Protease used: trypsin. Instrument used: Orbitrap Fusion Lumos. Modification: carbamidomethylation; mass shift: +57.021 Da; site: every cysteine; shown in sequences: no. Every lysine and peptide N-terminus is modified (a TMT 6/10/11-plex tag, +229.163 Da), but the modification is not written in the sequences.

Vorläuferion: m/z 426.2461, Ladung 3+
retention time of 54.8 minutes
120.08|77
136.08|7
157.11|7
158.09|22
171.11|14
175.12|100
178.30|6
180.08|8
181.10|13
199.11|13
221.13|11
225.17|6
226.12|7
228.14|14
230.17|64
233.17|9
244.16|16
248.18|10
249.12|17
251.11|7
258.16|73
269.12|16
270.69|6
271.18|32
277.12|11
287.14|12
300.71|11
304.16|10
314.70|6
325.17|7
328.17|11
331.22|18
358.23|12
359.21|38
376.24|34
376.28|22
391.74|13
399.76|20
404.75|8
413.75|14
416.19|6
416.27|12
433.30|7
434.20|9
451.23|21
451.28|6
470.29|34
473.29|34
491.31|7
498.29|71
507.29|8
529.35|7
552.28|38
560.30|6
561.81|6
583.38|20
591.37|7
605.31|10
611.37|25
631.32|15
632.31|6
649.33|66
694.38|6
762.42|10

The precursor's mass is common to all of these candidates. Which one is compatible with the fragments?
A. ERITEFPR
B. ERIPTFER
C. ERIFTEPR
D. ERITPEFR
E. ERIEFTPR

Choice B, ERIPTFER. The b and y ion matches total 7 for A, 12 for B, 7 for C, 10 for D and 7 for E.

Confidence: 0.99
Ions assigned: 175.12 is y1, 304.16 is y2, 451.23 is y3, 226.12 is y3²⁺, 552.28 is y4, 649.33 is y5, 325.17 is y5²⁺, 762.42 is y6, 359.21 is b1, 258.16 is b2²⁺, 314.70 is b3²⁺, 413.75 is b5²⁺, 157.11 is y1-H2O, 158.09 is y1-NH3, 287.14 is y2-NH3, 434.20 is y3-NH3, 631.32 is y5-H2O, 632.31 is y5-NH3, 498.29 is b2-NH3, 611.37 is b3-NH3, 404.75 is b5-H2O²⁺, 331.22 is a1, 171.11 is PT-CO internal, 181.10 is PT-H2O internal, 199.11 is PT internal, 221.13 is TF-CO internal, 249.12 is TF internal, 277.12 is FE internal, 120.08 is immonium F, 230.17 is whole tag